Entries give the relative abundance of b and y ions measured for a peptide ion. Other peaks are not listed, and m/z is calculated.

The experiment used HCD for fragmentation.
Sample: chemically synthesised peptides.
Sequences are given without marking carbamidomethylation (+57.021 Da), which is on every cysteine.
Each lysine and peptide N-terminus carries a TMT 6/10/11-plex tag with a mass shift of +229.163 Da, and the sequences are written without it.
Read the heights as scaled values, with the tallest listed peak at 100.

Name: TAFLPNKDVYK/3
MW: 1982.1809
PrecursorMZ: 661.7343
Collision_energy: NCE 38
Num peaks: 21
331.218 10 b1
376.276 12 y1
402.255 13 b2
539.339 13 y2
549.323 25 b3
555.850 2 y5^2
612.871 1 y6^2
615.884 2 b7^2
638.407 16 y3
661.398 92 y7^2
662.407 100 b4
673.398 20 b8^2
717.940 6 y8^2
722.932 4 b9^2
753.434 7 y4
791.474 6 y9^2
804.464 3 b10^2
826.992 8 y10^2
873.503 2 b6
1224.735 1 y6
1321.788 5 y7

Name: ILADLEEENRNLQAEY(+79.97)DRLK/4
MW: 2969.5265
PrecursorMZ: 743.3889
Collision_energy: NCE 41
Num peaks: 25
323.234 36 y3^2
343.254 46 b1
376.276 68 y1
456.338 30 b2
489.360 30 y2
502.262 15 y5^2
527.375 18 b3
566.784 5 y6^2
602.302 13 y7^2
610.314 15 y12^3
642.402 100 b4
645.461 6 y3
696.342 5 y14^3
706.883 8 b10^2
722.874 9 y9^2
755.486 30 b5
763.904 13 b11^2
777.051 20 y16^3
779.895 9 y10^2
820.446 8 b12^2
876.767 13 y19^3
884.529 29 b6
984.515 6 b15^2
1013.572 12 b7
1142.614 7 b8

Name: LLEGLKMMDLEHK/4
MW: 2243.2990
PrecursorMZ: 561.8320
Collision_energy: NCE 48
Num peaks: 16
257.171 53 y2^2
321.692 2 y3^2
343.254 36 b1
376.276 100 y1
378.234 1 y4^2
456.338 20 b2
513.335 35 y2
556.876 44 b6^2
585.381 13 b3
622.396 10 b7^2
642.402 26 b4
687.916 3 b8^2
745.430 26 b9^2
755.486 8 b5
801.972 1 b10^2
870.488 2 y5

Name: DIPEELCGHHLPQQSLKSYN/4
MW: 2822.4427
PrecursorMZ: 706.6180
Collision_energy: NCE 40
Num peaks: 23
133.061 16 y1
296.124 3 y2
345.197 76 b1
458.281 100 b2
473.229 2 b10^3
555.334 4 b3
640.811 31 b9^2
684.377 43 b4
695.353 43 b16^3
709.340 48 b10^2
740.414 19 y4
765.882 19 b11^2
813.419 46 b5
814.409 18 b12^2
853.498 9 y5
878.438 4 b13^2
926.503 12 b6
940.530 9 y6
1068.589 3 y7
1086.534 8 b7
1143.555 18 b8
1280.614 10 b9
1293.700 3 y9

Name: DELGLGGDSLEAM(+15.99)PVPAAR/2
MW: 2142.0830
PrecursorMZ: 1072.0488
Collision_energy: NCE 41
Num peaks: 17
175.119 45 y1
246.156 7 y2
317.193 6 y3
345.197 77 b1
414.246 41 y4
474.240 100 b2
587.324 38 b3
610.367 32 y6
644.345 66 b4
757.429 30 b5
814.451 12 b6
871.472 9 b7
986.499 32 b8
1073.531 18 b9
1186.615 7 b10
1315.658 10 b11
1386.695 5 b12

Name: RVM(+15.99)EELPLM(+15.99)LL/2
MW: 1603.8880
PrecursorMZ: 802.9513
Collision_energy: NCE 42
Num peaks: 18
132.102 6 y1
245.186 19 y2
386.271 17 b1
392.221 11 y3
445.734 84 b5^2
485.340 3 b2
502.276 84 b6^2
505.305 3 y4
550.802 100 b7^2
602.358 6 y5
607.344 44 b8^2
632.375 2 b3
680.862 5 b9^2
715.442 2 y6
761.418 5 b4
890.460 33 b5
1003.544 33 b6
1213.681 5 b8

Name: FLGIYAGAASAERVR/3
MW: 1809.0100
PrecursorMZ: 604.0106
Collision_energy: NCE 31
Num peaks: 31
175.119 62 y1
215.648 54 y3^2
274.187 10 y2
315.688 4 y5^2
359.204 9 y6^2
377.239 30 b1
394.722 13 y7^2
430.241 7 y8^2
458.752 17 y9^2
490.323 16 b2
494.270 15 y10^2
547.344 52 b3
559.331 5 y4
575.802 15 y11^2
630.368 8 y5
632.344 5 y12^2
660.428 100 b4
660.855 16 y13^2
717.400 34 y6
768.922 15 b13^2
788.437 11 y7
818.456 11 b14^2
823.492 28 b5
859.474 4 y8
894.529 7 b6
916.496 7 y9
951.550 12 b7
987.533 4 y10
1022.587 5 b8
1150.596 2 y11
1380.736 1 b12

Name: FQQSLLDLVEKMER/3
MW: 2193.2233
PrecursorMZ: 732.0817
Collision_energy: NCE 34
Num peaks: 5
175.119 20 y1
396.734 20 y4^2
567.331 100 y7^2
1020.571 20 y6
1061.583 20 b7

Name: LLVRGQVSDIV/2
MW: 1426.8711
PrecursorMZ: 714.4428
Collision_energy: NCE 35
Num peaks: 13
231.170 3 y2
343.254 6 b1
384.768 2 b5^2
448.798 3 b6^2
456.338 5 b2
498.332 3 b7^2
541.848 3 b8^2
555.407 4 b3
599.361 100 b9^2
655.903 11 b10^2
972.547 1 y9
1085.631 4 y10
1197.715 3 b9

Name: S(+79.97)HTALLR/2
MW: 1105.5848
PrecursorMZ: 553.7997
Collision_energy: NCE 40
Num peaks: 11
175.119 100 y1
287.190 7 y5^2
288.203 11 y2
353.660 6 b4^2
397.169 11 b1
401.287 7 y3
410.202 4 b5^2
472.324 10 y4
573.372 13 y5
710.431 20 y6
932.480 4 b6

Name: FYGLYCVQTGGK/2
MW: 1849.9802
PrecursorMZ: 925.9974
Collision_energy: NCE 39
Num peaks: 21
376.276 33 y1
377.239 100 b1
433.297 27 y2
490.319 58 y3
540.302 43 b2
591.366 62 y4
597.323 82 b3
710.407 63 b4
719.425 38 y5
818.493 21 y6
873.471 34 b5
978.524 25 y7
1033.501 28 b6
1132.570 13 b7
1141.587 22 y8
1254.671 5 y9
1260.628 11 b8
1311.693 11 y10
1361.676 3 b9
1474.756 8 y11
1475.719 11 b11

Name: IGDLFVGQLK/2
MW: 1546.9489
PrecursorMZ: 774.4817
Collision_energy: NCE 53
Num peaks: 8
343.254 17 b1
376.276 18 y1
400.276 11 b2
489.360 5 y2
515.303 100 b3
628.387 14 b4
674.440 2 y4
775.455 6 b5

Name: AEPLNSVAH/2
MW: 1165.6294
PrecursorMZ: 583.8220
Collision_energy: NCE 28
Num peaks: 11
156.077 100 y1
227.114 61 y2
326.182 4 y3
413.214 4 y4
430.250 17 b2
640.387 9 b4
737.394 4 y7
754.430 13 b5
841.462 22 b6
940.530 43 b7
1011.567 83 b8